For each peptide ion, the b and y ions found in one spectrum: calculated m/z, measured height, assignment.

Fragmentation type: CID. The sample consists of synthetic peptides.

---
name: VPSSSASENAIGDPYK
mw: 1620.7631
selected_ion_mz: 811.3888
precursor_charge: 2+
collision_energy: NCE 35
ions:
- [407.229, 100.00, "y3"]
- [761.855, 89.94, "y15++"]
- [1215.549, 85.50, "b13"]
- [579.277, 84.28, "y5"]
- [1093.516, 78.22, "y10"]
- [763.398, 38.21, "y7"]
- [1425.649, 37.35, "y14"]
- [1164.553, 35.96, "y11"]
- [692.361, 34.35, "y6"]
- [877.441, 34.01, "y8"]
- [1251.585, 33.74, "y12"]
- [1043.500, 30.47, "b11"]
- [1006.484, 27.03, "y9"]
- [1338.617, 21.81, "y13"]
- [745.336, 18.01, "b8"]
- [522.256, 17.14, "y4"]
- [1100.522, 15.88, "b12"]
- [529.262, 11.63, "b6"]
- [930.416, 9.47, "b10"]
- [713.328, 8.87, "y14++"]
- [859.379, 8.36, "b9"]
- [458.225, 6.20, "b5"]
- [310.176, 5.89, "y2"]
- [1475.665, 5.73, "b15"]
- [616.294, 5.26, "b7"]
- [284.160, 5.16, "b3"]
- [1522.702, 5.05, "y15"]
- [371.193, 4.48, "b4"]
- [582.780, 2.75, "y11++"]
- [669.812, 2.01, "y13++"]
- [626.296, 1.56, "y12++"]
- [547.262, 0.38, "y10++"]
- [1312.602, 0.35, "b14"]

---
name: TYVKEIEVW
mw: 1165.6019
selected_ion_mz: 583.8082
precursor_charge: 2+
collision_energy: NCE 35
ions:
- [962.519, 100.00, "b8"]
- [902.498, 35.79, "y7"]
- [205.097, 32.37, "y1"]
- [863.451, 26.34, "b7"]
- [734.408, 20.80, "b6"]
- [265.118, 16.80, "b2"]
- [304.166, 14.93, "y2"]
- [803.430, 12.21, "y6"]
- [481.763, 9.50, "b8++"]
- [433.208, 9.03, "y3"]
- [364.187, 5.76, "b3"]
- [546.292, 2.04, "y4"]
- [621.324, 1.77, "b5"]
- [675.335, 1.58, "y5"]
- [492.282, 1.33, "b4"]
- [432.229, 1.33, "b7++"]
- [533.284, 0.80, "y8++"]
- [451.753, 0.48, "y7++"]
- [1065.562, 0.26, "y8"]

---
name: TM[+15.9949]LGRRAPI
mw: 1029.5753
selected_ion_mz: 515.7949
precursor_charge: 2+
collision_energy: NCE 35
ions:
- [366.203, 100.00, "b6++"]
- [229.155, 88.38, "y2"]
- [391.753, 72.71, "y7++"]
- [401.721, 60.45, "b7++"]
- [450.248, 54.93, "b8++"]
- [456.293, 44.07, "y4"]
- [249.090, 32.93, "b2"]
- [419.196, 22.85, "b4"]
- [362.174, 19.23, "b3"]
- [300.192, 17.54, "y3"]
- [465.271, 10.82, "y8++"]
- [575.297, 9.67, "b5"]
- [335.211, 7.99, "y6++"]
- [731.398, 7.65, "b6"]
- [306.701, 6.67, "y5++"]
- [782.500, 5.91, "y7"]
- [669.415, 5.83, "y6"]
- [899.488, 3.15, "b8"]
- [802.435, 2.53, "b7"]
- [612.394, 0.70, "y5"]
- [288.152, 0.57, "b5++"]
- [929.535, 0.14, "y8"]

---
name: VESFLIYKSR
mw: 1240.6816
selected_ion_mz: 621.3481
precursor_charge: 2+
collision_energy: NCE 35
ions:
- [507.293, 100.00, "y8++"]
- [553.309, 70.90, "y4"]
- [666.393, 65.28, "y5"]
- [1013.578, 43.46, "y8"]
- [779.477, 43.14, "y6"]
- [571.814, 32.42, "y9++"]
- [390.242, 25.95, "y6++"]
- [390.246, 25.95, "y3"]
- [926.546, 16.05, "y7"]
- [229.118, 14.43, "b2"]
- [463.777, 13.62, "y7++"]
- [576.303, 12.61, "b5"]
- [262.151, 11.69, "y2"]
- [689.387, 7.23, "b6"]
- [316.150, 7.04, "b3"]
- [1067.577, 5.19, "b9"]
- [463.219, 4.59, "b4"]
- [980.545, 4.28, "b8"]
- [852.450, 2.38, "b7"]
- [1142.620, 1.63, "y9"]
- [490.776, 1.29, "b8++"]
- [333.700, 1.18, "y5++"]
- [534.292, 0.72, "b9++"]
- [175.119, 0.40, "y1"]

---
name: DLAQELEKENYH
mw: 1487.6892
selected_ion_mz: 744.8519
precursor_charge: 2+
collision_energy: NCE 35
ions:
- [687.338, 100.00, "y11++"]
- [690.321, 44.73, "y5"]
- [932.447, 38.72, "y7"]
- [630.796, 37.62, "y10++"]
- [670.341, 37.43, "b6"]
- [1333.627, 37.21, "b11"]
- [667.317, 32.23, "b11++"]
- [819.363, 31.59, "y6"]
- [799.383, 31.08, "b7"]
- [595.278, 29.96, "y9++"]
- [1061.490, 25.37, "y8"]
- [927.478, 25.22, "b8"]
- [562.226, 22.49, "y4"]
- [1056.521, 20.98, "b9"]
- [557.257, 20.61, "b5"]
- [1170.564, 17.27, "b10"]
- [585.786, 15.41, "b10++"]
- [433.183, 12.34, "y3"]
- [531.249, 11.06, "y8++"]
- [229.118, 10.73, "b2"]
- [319.140, 9.91, "y2"]
- [1189.548, 5.19, "y9"]
- [464.243, 4.97, "b8++"]
- [300.155, 4.90, "b3"]
- [410.185, 4.57, "y6++"]
- [428.214, 4.55, "b4"]
- [1260.585, 3.93, "y10"]
- [1373.670, 0.34, "y11"]

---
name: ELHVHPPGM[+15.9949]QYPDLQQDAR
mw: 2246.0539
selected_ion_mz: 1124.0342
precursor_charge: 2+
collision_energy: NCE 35
ions:
- [1631.748, 100.00, "y14"]
- [730.384, 69.87, "y6"]
- [1105.527, 64.84, "y9"]
- [616.320, 37.43, "b5"]
- [1059.513, 35.77, "y18++"]
- [816.378, 26.25, "y14++"]
- [1517.684, 23.57, "b13"]
- [884.907, 19.19, "y15++"]
- [942.464, 17.16, "y8"]
- [1002.971, 13.95, "y17++"]
- [617.297, 13.68, "y10++"]
- [617.300, 13.68, "y5"]
- [479.261, 13.51, "b4"]
- [1437.643, 8.81, "y12"]
- [1305.604, 8.69, "b11"]
- [1534.695, 8.67, "y13"]
- [1768.807, 8.30, "y15"]
- [380.193, 7.23, "b3"]
- [713.373, 6.29, "b6"]
- [934.441, 5.30, "y16++"]
- [1233.586, 4.58, "y10"]
- [489.242, 3.18, "y4"]
- [867.447, 2.55, "b8"]
- [759.346, 2.51, "b13++"]
- [1142.541, 2.27, "b10"]
- [361.183, 2.24, "y3"]
- [845.411, 2.00, "y7"]
- [507.745, 1.99, "b9++"]
- [1014.483, 1.89, "b9"]
- [810.426, 1.86, "b7"]
- [553.267, 1.82, "y9++"]
- [1758.827, 1.65, "b15"]
- [1402.657, 1.53, "b12"]
- [653.306, 0.99, "b11++"]
- [1001.460, 0.90, "b17++"]
- [1380.621, 0.48, "y11"]
- [1867.876, 0.38, "y16"]